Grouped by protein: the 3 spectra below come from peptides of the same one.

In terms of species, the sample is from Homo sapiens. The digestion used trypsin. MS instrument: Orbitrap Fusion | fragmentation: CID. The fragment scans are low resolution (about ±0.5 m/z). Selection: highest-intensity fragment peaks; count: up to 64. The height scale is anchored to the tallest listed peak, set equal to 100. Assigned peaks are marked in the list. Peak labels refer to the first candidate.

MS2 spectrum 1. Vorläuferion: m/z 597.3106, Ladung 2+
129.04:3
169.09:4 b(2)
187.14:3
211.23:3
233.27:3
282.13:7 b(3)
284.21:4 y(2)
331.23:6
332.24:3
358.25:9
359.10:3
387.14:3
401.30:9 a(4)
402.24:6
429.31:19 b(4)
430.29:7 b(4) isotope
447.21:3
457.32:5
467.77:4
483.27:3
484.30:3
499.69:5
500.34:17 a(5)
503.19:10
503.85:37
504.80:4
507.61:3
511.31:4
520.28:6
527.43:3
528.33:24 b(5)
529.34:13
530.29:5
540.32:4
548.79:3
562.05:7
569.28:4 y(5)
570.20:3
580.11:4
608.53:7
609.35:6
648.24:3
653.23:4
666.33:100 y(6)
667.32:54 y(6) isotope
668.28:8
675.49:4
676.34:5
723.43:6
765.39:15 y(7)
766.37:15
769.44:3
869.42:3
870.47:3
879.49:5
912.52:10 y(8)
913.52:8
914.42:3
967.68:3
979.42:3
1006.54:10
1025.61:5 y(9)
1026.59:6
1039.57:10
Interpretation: APLFVPPGMQH - firm, 99%

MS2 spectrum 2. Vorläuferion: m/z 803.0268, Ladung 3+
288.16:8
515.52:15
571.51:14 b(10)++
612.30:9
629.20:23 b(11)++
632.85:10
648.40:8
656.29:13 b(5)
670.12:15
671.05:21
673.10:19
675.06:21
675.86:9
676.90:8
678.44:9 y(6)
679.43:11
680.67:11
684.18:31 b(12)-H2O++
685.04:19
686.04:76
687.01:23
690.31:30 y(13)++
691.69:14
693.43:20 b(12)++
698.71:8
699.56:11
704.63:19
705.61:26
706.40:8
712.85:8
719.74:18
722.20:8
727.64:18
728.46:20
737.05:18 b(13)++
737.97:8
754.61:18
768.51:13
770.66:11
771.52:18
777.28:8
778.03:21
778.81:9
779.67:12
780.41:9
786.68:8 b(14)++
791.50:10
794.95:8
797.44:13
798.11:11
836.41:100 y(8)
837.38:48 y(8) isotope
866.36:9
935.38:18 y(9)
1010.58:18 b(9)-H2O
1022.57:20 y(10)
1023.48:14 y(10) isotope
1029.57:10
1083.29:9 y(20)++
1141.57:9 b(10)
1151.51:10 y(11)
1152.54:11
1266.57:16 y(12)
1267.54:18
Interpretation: LERPC(cam)NGNSLDESVGTEEGSEK - firm, 99%

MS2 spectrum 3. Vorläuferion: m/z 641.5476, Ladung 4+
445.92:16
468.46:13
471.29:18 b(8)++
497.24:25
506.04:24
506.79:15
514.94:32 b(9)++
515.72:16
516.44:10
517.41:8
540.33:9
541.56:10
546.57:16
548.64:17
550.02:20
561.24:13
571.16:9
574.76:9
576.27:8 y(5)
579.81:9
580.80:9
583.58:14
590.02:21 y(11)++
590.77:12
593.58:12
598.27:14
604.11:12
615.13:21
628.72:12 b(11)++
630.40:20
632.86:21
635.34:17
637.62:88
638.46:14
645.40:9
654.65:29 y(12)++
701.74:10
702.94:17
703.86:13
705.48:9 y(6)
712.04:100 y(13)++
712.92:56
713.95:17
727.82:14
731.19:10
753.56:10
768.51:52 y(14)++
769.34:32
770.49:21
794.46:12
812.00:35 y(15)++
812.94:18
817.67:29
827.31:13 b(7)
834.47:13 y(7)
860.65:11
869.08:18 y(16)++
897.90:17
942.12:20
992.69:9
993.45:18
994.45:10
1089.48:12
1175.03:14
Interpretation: LERPC(cam)NGNSLDESVGTEEGSEKR - firm, 99%

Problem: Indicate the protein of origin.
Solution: Protein moonraker (KIAA0753, Q2KHM9).

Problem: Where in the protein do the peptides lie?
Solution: LERPCNGNSLDESVGTEEGSEK (847-868), LERPCNGNSLDESVGTEEGSEKR (847-869), APLFVPPGMQH (887-897).

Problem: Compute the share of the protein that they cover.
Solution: They cover 4% of the protein, 34 of its 967 residues.